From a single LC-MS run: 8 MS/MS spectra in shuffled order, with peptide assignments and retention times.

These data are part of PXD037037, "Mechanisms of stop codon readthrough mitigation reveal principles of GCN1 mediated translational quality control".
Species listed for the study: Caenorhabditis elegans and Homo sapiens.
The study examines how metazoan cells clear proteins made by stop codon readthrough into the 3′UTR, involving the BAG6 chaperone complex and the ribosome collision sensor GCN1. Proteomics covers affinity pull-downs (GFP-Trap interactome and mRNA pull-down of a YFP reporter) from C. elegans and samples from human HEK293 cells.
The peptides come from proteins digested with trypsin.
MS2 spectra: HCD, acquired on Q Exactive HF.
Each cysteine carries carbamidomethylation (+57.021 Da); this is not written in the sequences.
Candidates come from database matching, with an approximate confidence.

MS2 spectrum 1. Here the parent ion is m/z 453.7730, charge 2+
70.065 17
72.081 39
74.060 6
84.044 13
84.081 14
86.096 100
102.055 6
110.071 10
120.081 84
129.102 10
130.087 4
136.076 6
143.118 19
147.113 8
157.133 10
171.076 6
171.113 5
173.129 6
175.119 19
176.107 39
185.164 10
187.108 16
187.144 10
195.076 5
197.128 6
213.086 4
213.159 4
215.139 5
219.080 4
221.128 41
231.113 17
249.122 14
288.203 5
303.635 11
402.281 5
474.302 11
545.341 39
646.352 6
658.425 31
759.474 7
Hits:
* TFIKELR	90%
Ion assignments: y1 = 175.119, y2 = 288.203, y4 = 545.341, y5 = 658.425, b2 = 249.122, b2-18 = 231.113, a1 = 74.060, a2 = 221.128, E-18 immonium = 84.044, K-17 immonium = 84.081, L/I immonium = 86.096, E immonium = 102.055, F immonium = 120.081
RT: 54.0 min

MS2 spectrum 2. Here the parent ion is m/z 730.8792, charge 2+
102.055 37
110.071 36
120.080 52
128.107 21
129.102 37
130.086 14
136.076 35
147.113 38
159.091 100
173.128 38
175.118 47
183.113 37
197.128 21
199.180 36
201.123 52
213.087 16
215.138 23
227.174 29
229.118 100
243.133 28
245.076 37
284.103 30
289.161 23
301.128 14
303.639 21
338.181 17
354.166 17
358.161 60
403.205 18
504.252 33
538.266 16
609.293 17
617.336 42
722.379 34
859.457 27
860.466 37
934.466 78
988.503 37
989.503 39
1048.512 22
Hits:
* LLWNPDIAAEYR	99%
Ion assignments: y1 = 175.118, y2 = 338.181, y4 = 538.266, y5 = 609.293, y6 = 722.379, y8 = 934.466, y9 = 1048.512, b2 = 227.174, a2 = 199.180, E immonium = 102.055, Y immonium = 136.076, W immonium = 159.091
Apparently also in the isolation window: LDELEELLTNNR [z=2] - b2 = 229.118, y2 = 289.161, b3 = 358.161, y3 = 403.205, y4 = 504.252, y5 = 617.336, y7 = 859.457, y8 = 988.503
RT: 91.2 min

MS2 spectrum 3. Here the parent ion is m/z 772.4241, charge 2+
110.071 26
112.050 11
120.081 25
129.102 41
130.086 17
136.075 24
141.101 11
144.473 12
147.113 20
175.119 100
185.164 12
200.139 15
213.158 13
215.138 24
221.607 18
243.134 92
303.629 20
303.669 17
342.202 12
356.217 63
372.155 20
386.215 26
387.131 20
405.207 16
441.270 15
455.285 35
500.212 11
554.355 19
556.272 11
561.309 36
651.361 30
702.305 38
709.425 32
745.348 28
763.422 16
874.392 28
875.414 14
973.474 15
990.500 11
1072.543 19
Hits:
* IEIVVVGTGDRTER	99%
Ion assignments: y1 = 175.119, y3 = 405.207, y4 = 561.309, y9 = 990.500, y12^2 = 651.361, b2 = 243.134, b3 = 356.217, b4 = 455.285, b5 = 554.355, y8-17 = 874.392, y9-17 = 973.474, y10-17 = 1072.543, a2 = 215.138, precursor-18^2 = 763.422, IV-28 internal = 185.164, IV internal = 213.158, EIV internal = 342.202, EIVV internal = 441.270
RT: 55.8 min

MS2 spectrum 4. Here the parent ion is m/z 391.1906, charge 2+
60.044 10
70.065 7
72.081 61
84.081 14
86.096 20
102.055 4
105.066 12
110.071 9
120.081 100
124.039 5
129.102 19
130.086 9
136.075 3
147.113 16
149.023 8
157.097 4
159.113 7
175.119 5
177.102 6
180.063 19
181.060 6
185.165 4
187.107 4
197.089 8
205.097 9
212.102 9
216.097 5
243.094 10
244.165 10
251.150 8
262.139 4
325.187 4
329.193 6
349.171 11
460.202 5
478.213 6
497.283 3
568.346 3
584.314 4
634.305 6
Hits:
* FGVESDK	99%
Ion assignments: y1 = 147.113, y2 = 262.139, y3 = 349.171, y4 = 478.213, y6 = 634.305, b2 = 205.097, y1-18 = 129.102, y1-17 = 130.086, y4-18 = 460.202, a2 = 177.102, GV internal = 157.097, S immonium = 60.044, V immonium = 72.081, K-17 immonium = 84.081, E immonium = 102.055, F immonium = 120.081
RT: 20.1 min

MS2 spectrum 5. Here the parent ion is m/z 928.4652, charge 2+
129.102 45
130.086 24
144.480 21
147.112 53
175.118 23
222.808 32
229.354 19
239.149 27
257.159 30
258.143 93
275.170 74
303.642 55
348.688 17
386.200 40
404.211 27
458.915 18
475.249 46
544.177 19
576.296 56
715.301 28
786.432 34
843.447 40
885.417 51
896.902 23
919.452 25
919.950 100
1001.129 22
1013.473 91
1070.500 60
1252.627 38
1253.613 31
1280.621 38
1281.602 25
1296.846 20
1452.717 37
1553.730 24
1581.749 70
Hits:
* NSDRNQGLQGPLTAEQK	99%
Ion assignments: y1 = 147.112, y2 = 275.170, y3 = 404.211, y4 = 475.249, y5 = 576.296, y7 = 786.432, y8 = 843.447, b6 = 715.301, b8 = 885.417, b9 = 1013.473, b10 = 1070.500, b12 = 1280.621, b14 = 1452.717, b15 = 1581.749, y1-18 = 129.102, y1-17 = 130.086, y2-18 = 257.159, y2-17 = 258.143, y3-18 = 386.200, a12 = 1252.627, precursor-18^2 = 919.452, precursor-17^2 = 919.950
RT: 33.9 min

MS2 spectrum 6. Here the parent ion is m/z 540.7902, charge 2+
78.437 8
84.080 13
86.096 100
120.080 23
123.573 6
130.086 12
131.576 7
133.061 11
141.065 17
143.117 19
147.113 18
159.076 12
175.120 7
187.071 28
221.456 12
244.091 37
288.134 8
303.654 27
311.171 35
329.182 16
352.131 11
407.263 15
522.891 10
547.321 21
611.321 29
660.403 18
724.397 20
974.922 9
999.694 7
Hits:
* ADGLLGM[Oxidation]FLK	99%
Ion assignments: y1 = 147.113, y3 = 407.263, y5 = 611.321, y6 = 724.397, b2 = 187.071, b3 = 244.091, y1-17 = 130.086, y5-64 = 547.321, y6-64 = 660.403, a2 = 159.076, GM[Oxidation]F internal = 352.131, K-17 immonium = 84.080, L/I immonium = 86.096, F immonium = 120.080
RT: 96.1 min

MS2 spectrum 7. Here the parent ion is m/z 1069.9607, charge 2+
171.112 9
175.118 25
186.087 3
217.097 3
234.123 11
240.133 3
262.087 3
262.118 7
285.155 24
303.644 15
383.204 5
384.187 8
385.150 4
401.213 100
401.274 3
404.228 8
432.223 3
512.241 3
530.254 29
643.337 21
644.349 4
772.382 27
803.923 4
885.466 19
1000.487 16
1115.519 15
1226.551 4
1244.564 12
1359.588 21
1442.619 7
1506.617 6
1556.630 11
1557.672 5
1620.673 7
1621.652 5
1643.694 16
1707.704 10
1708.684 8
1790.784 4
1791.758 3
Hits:
* VANFSNM[Oxidation]DEDDIELEPER	99%
Ion assignments: y1 = 175.118, y3 = 401.213, y4 = 530.254, y5 = 643.337, y6 = 772.382, y7 = 885.466, y8 = 1000.487, y9 = 1115.519, y10 = 1244.564, y11 = 1359.588, y12 = 1506.617, y13 = 1620.673, y14 = 1707.704, b2 = 171.112, b3 = 285.155, b4 = 432.223, y3-18 = 383.204, y3-17 = 384.187, y4-18 = 512.241, y10-18 = 1226.551, y12-64 = 1442.619, y14-64 = 1643.694, a4 = 404.228, AN internal = 186.087, NF-28 internal = 234.123, NM[Oxidation] internal = 262.087, NF internal = 262.118
RT: 68.0 min

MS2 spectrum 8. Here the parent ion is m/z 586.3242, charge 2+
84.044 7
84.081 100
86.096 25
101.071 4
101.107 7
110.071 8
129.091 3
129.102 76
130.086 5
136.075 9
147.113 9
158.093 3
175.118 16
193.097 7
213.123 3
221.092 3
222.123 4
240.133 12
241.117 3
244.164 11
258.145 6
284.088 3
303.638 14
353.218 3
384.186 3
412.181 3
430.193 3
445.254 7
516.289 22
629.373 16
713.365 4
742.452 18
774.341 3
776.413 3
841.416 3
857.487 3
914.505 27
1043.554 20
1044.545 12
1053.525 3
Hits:
* KEGDLIAAQAR	99%
Ion assignments: y1 = 175.118, y4 = 445.254, y5 = 516.289, y6 = 629.373, y7 = 742.452, y8 = 857.487, y9 = 914.505, y10 = 1043.554, b2 = 258.145, b4 = 430.193, y1-17 = 158.093, b2-18 = 240.133, b2-17 = 241.117, b4-18 = 412.181, a1 = 101.107, E-18 immonium = 84.044, K-17 immonium = 84.081, L/I immonium = 86.096, Q immonium = 101.071
RT: 25.6 min